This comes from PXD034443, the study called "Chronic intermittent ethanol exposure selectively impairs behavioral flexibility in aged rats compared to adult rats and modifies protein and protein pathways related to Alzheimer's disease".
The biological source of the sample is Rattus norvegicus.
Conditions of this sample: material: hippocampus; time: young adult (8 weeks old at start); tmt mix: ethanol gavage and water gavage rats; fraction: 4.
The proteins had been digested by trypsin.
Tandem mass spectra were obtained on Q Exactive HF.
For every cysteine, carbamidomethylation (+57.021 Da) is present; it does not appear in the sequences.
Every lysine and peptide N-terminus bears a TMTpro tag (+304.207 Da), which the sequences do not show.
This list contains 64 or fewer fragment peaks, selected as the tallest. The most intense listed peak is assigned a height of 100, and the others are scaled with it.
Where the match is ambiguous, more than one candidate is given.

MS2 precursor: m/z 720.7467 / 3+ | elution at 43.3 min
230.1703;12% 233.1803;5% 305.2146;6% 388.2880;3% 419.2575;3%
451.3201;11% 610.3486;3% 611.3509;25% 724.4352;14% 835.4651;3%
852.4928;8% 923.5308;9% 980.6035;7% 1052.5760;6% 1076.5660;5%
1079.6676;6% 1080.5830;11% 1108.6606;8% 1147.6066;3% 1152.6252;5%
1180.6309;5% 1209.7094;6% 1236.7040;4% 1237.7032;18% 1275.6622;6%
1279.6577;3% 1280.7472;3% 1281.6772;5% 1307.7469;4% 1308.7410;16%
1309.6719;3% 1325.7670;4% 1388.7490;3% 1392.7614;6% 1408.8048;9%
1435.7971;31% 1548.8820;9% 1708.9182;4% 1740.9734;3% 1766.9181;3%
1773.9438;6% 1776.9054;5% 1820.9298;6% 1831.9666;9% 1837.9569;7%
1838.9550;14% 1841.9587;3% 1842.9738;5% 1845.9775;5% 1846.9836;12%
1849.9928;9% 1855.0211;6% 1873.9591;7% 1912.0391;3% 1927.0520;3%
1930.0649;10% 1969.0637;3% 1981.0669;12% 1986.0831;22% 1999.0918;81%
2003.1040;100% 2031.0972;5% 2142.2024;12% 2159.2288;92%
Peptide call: NKEQEAQICK (confidence 99%)
PTMs: only the fixed ones | Formula: C74[13C]21H161N19[15N]6O28S | Theoretical neutral mass: 2159.2190 Da | Cleavages seen: 9 of 9 | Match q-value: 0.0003 | Measured neutral mass: 2159.218 Da | Order not fixed by the main ion series: none
Labelled peaks: {"whole tag": 305.21, "b1": 419.26, "y1": 451.32, "b5-H2O^2": 610.35, "y2": 611.35, "y3": 724.44, "y4-NH3": 835.47, "y4": 852.49, "y5": 923.53, "b3": 980.60, "y6": 1052.58, "b4": 1108.66, "y7": 1180.63, "a5": 1209.71, "b5": 1237.70, "a6": 1280.75, "b6": 1308.74, "y8": 1309.67}